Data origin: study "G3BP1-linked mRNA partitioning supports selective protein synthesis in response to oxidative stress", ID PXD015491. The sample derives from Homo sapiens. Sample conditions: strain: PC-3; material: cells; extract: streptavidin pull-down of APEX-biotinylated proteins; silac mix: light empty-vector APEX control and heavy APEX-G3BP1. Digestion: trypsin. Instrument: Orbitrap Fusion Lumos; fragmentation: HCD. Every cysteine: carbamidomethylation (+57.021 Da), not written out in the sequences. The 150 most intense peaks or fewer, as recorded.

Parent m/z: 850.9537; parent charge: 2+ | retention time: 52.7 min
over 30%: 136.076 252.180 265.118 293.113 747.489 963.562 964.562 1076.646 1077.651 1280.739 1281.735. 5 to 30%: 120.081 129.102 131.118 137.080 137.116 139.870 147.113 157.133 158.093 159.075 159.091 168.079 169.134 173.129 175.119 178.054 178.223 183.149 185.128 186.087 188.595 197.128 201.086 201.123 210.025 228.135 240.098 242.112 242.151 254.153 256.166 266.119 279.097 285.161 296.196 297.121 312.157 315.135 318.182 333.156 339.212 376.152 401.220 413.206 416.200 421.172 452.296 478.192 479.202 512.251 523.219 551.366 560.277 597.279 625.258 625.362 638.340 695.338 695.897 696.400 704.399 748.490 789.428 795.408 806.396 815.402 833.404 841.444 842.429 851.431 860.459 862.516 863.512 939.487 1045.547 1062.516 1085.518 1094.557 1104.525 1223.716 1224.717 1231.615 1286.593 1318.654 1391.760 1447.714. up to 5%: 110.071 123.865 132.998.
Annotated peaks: 120.081 F immonium; 136.076 Y immonium; 137.080 Y immonium isotope; 137.116 y1-H2O; 158.093 internal QG-CO; 169.134 internal PV-CO; 173.129 internal LS-CO; 186.087 internal QG; 197.128 internal PV; 201.123 internal LS; 252.180 y2; 265.118 a2; 293.113 b2; 296.196 internal PVV; 312.157 internal DPV; 318.182 internal GFI; 333.156 internal QGF; 339.212 y3; 413.206 internal TDPV; 421.172 b3; 452.296 y4; 478.192 b4; 551.366 y5; 625.258 b5; 695.897 y13-H2O++; 696.400 y13-H2O++ isotope; 747.489 y7; 748.490 y7 isotope; 842.429 precursor-NH3++; 862.516 y8; 963.562 y9; 964.562 y9 isotope; 1076.646 y10; 1077.651 y10 isotope; 1223.716 y11; 1224.717 y11 isotope; 1231.615 b11-H2O; 1280.739 y12; 1281.735 y12 isotope; 1391.760 y13-NH3
Candidate sequences:
1. YEQGFITDPVVLSPK[+8.0142] (firm)
Modifications: a heavy SILAC label on K15
Calculated mass: 1699.8912 Da
Precursor mass error: +0.9 ppm
Explained intensity: 65%
Species: Homo sapiens
Neutral mass: 1699.893 Da